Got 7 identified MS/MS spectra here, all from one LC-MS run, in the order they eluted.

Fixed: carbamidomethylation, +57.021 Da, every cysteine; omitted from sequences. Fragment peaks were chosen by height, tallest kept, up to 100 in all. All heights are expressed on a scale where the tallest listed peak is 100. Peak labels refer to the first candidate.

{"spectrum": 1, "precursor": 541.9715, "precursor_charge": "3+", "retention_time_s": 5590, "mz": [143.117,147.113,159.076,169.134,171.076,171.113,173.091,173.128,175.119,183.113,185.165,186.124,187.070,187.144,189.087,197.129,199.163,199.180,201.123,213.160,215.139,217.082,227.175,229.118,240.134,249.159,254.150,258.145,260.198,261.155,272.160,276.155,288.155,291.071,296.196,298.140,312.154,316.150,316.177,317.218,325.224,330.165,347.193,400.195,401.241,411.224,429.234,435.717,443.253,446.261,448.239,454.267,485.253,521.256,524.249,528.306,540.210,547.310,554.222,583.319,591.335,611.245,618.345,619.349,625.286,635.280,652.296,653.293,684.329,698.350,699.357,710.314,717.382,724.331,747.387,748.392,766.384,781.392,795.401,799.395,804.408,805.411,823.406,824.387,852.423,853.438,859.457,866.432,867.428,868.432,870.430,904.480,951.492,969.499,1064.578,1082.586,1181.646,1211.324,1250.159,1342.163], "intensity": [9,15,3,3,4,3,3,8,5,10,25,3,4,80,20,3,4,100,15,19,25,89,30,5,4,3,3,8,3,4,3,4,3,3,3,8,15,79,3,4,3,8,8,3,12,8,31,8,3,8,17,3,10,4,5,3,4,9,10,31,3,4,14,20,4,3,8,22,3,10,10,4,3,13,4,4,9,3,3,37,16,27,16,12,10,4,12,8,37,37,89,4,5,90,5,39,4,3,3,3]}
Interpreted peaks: 147.113 y1 +K, 260.198 y2 +I, 317.218 y3 +G, 446.261 y4 +E, 583.319 y5 +H, 698.350 y6 +D, 799.395 y7 +T, 400.195 y7++, 870.430 y8 +A, 435.717 y8++, 969.499 y9 +V, 485.253 y9++, 1082.586 y10 +I, 1181.646 y11 +V, 591.335 y11++, 699.357 y13++ +SE, 227.175 b2 +LL, 443.253 b4 +SE, 429.234 y4-NH3, 781.392 y7-H2O, 852.423 y8-H2O, 951.492 y9-H2O, 1064.578 y10-H2O, 747.387 y14-NH3++, 296.196 b3-H2O, 199.180 a2, 298.140 internal SEV-H2O, 312.154 internal LSE-H2O, 316.150 internal SEV, 330.165 internal LSE
Leading candidate: LLSEVIVATDHEGIK
Estimated confidence: 0.99
Another precursor seems to contribute: IGTVTMNVGEAVTAEK, charge 3, m/z 540.62; its peaks: 171.113 b2, 272.160 b3, 276.155 y2, 347.193 y3, 448.239 y4, 547.310 y5, 618.345 y6, 804.408 y8

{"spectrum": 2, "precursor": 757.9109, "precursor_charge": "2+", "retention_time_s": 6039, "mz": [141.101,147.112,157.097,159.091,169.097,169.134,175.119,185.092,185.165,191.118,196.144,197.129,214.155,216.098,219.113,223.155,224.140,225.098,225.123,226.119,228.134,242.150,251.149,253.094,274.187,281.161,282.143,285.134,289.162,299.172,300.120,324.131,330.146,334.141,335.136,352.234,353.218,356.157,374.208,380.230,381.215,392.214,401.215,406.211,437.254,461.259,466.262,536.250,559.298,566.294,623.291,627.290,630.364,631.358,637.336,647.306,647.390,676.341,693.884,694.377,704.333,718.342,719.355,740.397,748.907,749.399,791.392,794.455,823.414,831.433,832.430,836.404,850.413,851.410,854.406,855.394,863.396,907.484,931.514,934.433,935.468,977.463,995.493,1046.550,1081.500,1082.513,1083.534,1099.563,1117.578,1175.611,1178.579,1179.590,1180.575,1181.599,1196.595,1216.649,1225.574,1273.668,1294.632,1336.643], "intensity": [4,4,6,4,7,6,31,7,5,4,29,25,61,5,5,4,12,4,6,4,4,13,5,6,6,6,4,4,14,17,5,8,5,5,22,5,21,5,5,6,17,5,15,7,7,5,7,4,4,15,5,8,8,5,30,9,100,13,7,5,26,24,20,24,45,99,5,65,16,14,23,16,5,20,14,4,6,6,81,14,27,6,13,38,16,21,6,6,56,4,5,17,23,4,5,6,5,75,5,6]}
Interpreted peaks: 175.119 y1 +R, 274.187 y2 +V, 437.254 y3 +Y, 647.390 y5 +PL, 794.455 y6 +F, 931.514 y7 +H, 466.262 y7++, 1046.550 y8 +D, 1117.578 y9 +A, 559.298 y9++, 1216.649 y10 +V, 1273.668 y11 +G, 637.336 y11++, 693.884 y12++ +I, 242.150 b2 +QI, 299.172 b3 +G, 630.364 y5-NH3, 1099.563 y9-H2O, 224.140 b2-H2O, 225.123 b2-NH3, 281.161 b3-H2O, 282.143 b3-NH3, 380.230 b4-H2O, 381.215 b4-NH3, 566.294 b6-H2O, 704.333 b7-NH3, 850.413 b8-H2O, 851.410 b8-NH3, 214.155 a2, 748.907 parent-H2O++, 749.399 parent-NH3++, 157.097 internal GV, 225.098 internal DH-CO, 228.134 internal GVA, 253.094 internal DH, 285.134 internal HF, 324.131 internal ADH, 374.208 internal PLY
Leading candidate: QIGVADHFPLYVR
Estimated confidence: 0.99

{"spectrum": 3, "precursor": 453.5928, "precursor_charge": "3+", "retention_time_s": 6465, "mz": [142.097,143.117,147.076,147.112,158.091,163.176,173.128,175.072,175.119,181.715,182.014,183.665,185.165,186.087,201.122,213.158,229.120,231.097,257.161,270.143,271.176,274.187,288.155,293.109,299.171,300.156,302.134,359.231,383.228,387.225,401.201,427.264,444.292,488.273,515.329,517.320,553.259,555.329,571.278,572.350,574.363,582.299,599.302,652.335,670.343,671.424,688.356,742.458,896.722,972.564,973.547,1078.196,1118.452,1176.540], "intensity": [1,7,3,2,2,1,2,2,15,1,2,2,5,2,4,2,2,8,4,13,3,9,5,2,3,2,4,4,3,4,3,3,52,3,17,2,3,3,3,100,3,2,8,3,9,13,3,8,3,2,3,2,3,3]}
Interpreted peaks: 175.119 y1 +R, 274.187 y2 +V, 444.292 y4 +GL, 515.329 y5 +A, 572.350 y6 +G, 671.424 y7 +V, 742.458 y8 +A, 175.072 b2 +SS, 288.155 b3 +L, 387.225 b4 +V, 488.273 b5 +T, 688.356 b7 +EA, 158.091 y1-NH3, 257.161 y2-NH3, 427.264 y4-NH3, 555.329 y6-NH3, 270.143 b3-H2O, 599.302 b6-H2O, 670.343 b7-H2O, 147.076 a2, 359.231 a4, 173.128 internal SL-CO, 186.087 internal GAG, 201.122 internal SL, 231.097 internal TE, 299.171 internal AVGA, 300.156 internal EAV, 302.134 internal TEA, 401.201 internal VTEA
Leading candidate: SSLVTEAVGAGLVR
Estimated confidence: 0.99

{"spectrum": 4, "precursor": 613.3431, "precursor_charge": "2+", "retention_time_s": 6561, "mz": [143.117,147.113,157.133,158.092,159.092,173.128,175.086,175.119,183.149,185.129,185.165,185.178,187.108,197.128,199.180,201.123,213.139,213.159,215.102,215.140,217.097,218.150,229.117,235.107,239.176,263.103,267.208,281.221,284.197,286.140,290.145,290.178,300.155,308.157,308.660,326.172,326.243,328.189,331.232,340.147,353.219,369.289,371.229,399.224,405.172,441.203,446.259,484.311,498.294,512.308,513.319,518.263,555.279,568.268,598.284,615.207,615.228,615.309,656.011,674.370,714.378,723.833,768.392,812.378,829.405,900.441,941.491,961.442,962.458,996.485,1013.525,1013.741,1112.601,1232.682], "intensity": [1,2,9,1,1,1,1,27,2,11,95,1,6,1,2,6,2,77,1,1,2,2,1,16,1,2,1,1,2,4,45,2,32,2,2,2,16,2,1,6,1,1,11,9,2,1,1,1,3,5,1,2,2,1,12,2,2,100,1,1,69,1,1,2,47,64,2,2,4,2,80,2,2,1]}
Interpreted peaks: 175.119 y1 +R, 290.145 y2 +D, 405.172 y3 +D, 615.309 y5 +PL, 308.157 y5++, 714.378 y6 +V, 829.405 y7 +D, 900.441 y8 +A, 1013.525 y9 +L, 1112.601 y10 +V, 213.159 b2 +LV, 326.243 b3 +L, 512.308 b5 +AD, 158.092 y1-NH3, 598.284 y5-NH3, 812.378 y7-NH3, 185.165 a2, 484.311 a5, 157.133 internal LA-CO, 185.129 internal LA, 187.108 internal DV-CO, 197.128 internal VP, 201.123 internal LD-CO, 215.102 internal DV, 229.117 internal LD, 284.197 internal VLA, 286.140 internal ADV, 300.155 internal LAD, 326.172 internal PLD, 399.224 internal VLAD
Leading candidate: LVLADVPLDDR
Estimated confidence: 0.99

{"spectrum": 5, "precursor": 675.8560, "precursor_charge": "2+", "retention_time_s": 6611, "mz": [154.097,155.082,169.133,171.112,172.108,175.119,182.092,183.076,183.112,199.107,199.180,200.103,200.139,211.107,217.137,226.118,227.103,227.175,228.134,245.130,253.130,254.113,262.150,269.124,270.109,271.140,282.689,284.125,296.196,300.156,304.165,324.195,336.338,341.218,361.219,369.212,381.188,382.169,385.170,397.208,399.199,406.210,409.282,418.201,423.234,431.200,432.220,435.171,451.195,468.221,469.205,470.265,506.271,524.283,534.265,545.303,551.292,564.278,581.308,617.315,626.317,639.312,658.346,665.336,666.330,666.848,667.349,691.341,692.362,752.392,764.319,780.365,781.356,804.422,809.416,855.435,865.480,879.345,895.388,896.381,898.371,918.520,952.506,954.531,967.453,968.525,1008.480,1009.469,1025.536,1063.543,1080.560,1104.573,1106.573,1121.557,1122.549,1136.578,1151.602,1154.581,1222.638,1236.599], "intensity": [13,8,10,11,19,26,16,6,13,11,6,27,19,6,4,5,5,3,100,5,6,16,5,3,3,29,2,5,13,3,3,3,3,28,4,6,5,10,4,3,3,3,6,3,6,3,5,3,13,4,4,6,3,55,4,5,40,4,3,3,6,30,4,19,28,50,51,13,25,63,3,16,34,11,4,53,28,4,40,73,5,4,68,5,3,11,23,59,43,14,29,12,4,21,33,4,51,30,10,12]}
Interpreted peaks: 175.119 y1 +R, 262.150 y2 +S, 361.219 y3 +V, 524.283 y4 +Y, 639.312 y5 +D, 752.392 y6 +L, 865.480 y7 +I, 952.506 y8 +S, 1080.560 y9 +Q, 1151.602 y10 +A, 1222.638 y11 +A, 200.103 b2 +QA, 271.140 b3 +A, 399.199 b4 +Q, 506.271 y4-H2O, 1063.543 y9-NH3, 182.092 b2-H2O, 183.076 b2-NH3, 253.130 b3-H2O, 254.113 b3-NH3, 381.188 b4-H2O, 382.169 b4-NH3, 468.221 b5-H2O, 469.205 b5-NH3, 581.308 b6-H2O, 809.416 b8-H2O, 172.108 a2, 666.848 parent-H2O++, 667.349 parent-NH3++
Leading candidate: QAAQSILDYVSR
Estimated confidence: 0.99
Another precursor seems to contribute: INLLDDNQFTR, charge 2, m/z 674.85; its peaks: 228.134 b2, 341.218 b3, 423.234 y3, 551.292 y4, 665.336 y5, 780.365 y6, 895.388 y7, 1008.480 y8, 1121.557 y9

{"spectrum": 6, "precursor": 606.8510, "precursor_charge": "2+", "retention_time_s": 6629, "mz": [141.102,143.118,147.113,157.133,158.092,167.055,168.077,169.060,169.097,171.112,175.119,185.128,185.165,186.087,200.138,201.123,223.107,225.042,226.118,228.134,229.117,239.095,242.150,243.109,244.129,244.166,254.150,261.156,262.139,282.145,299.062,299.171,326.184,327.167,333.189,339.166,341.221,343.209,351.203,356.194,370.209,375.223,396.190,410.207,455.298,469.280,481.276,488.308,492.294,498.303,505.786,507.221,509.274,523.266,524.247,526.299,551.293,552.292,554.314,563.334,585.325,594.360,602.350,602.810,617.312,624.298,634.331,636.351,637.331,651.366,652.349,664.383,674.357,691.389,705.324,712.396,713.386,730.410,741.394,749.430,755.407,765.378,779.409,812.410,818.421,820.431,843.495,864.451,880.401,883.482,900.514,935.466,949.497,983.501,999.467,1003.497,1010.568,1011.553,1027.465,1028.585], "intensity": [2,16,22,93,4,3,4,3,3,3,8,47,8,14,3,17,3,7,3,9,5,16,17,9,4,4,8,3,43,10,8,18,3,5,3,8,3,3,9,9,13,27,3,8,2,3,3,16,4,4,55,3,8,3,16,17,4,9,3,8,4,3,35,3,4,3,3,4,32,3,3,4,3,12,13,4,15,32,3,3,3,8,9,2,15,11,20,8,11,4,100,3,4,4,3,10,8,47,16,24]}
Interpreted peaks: 147.113 y1 +K, 262.139 y2 +D, 375.223 y3 +L, 488.308 y4 +L, 602.350 y5 +N, 730.410 y6 +Q, 843.495 y7 +L, 900.514 y8 +G, 1028.585 y9 +Q, 185.128 b2 +AL, 370.209 b4 +QG, 244.129 y2-H2O, 585.325 y5-NH3, 712.396 y6-H2O, 713.386 y6-NH3, 883.482 y8-NH3, 1010.568 y9-H2O, 1011.553 y9-NH3, 505.786 y9-H2O++, 157.133 a2, 143.118 internal GL-CO, 158.092 internal QG-CO, 171.112 internal GL, 186.087 internal QG, 200.138 internal NL-CO, 201.123 internal LD-CO, 228.134 internal NL, 229.117 internal LD, 242.150 internal LQ, 243.109 internal QN, 299.171 internal LQG, 341.221 internal NLL, 356.194 internal LQN, 469.280 internal LQNL
Leading candidate: ALQGLQNLLDK
Estimated confidence: 0.99

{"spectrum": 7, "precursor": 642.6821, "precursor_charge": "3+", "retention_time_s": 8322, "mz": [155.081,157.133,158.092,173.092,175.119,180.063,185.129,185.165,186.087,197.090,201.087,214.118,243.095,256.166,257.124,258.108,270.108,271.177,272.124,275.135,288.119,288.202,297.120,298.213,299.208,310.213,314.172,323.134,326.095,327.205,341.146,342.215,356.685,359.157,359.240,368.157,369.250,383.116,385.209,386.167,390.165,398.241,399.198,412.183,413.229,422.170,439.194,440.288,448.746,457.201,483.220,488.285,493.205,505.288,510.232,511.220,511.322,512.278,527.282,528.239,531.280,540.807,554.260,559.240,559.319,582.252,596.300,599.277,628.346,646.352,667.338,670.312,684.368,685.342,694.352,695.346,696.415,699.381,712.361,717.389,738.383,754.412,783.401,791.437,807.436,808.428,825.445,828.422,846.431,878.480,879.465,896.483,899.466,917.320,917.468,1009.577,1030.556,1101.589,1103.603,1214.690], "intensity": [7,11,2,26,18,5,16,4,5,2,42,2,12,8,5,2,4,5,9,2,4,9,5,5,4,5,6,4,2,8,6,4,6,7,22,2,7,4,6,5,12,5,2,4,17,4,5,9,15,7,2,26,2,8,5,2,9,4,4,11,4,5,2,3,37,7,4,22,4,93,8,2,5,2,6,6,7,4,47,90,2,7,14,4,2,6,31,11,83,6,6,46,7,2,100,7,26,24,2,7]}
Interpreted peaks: 175.119 y1 +R, 288.202 y2 +L, 359.240 y3 +A, 488.285 y4 +E, 559.319 y5 +A, 646.352 y6 +S, 717.389 y7 +A, 846.431 y8 +E, 917.468 y9 +A, 1030.556 y10 +I, 1101.589 y11 +A, 201.087 b2 +AE, 258.108 b3 +G, 386.167 b4 +Q, 457.201 b5 +A, 528.239 b6 +A, 599.277 b7 +A, 712.361 b8 +I, 825.445 b9 +L, 896.483 b10 +A, 158.092 y1-NH3, 271.177 y2-NH3, 342.215 y3-NH3, 628.346 y6-H2O, 699.381 y7-H2O, 828.422 y8-H2O, 899.466 y9-H2O, 368.157 b4-H2O, 439.194 b5-H2O, 510.232 b6-H2O, 511.220 b6-NH3, 582.252 b7-NH3, 694.352 b8-H2O, 807.436 b9-H2O, 878.480 b10-H2O, 879.465 b10-NH3, 173.092 a2, 684.368 a8, 157.133 internal AI-CO, 185.129 internal AI, 186.087 internal GQ, 214.118 internal AAA, 256.166 internal AAI, 257.124 internal GQA, 270.108 internal EAS-H2O, 272.124 internal AEA, 288.119 internal EAS, 298.213 internal AIL, 314.172 internal IAE, 327.205 internal AAAI, 359.157 internal AEAS, 369.250 internal AAIL, 385.209 internal AIAE
Leading candidate: AEGQAAAILAIAEASAEALR
Estimated confidence: 0.99

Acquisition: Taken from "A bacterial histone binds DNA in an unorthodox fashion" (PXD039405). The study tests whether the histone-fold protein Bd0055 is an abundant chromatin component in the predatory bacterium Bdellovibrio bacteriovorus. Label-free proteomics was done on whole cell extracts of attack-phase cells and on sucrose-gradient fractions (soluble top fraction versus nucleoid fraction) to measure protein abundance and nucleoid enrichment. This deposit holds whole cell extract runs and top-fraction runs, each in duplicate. The digestion used trypsin. Fragmented by HCD.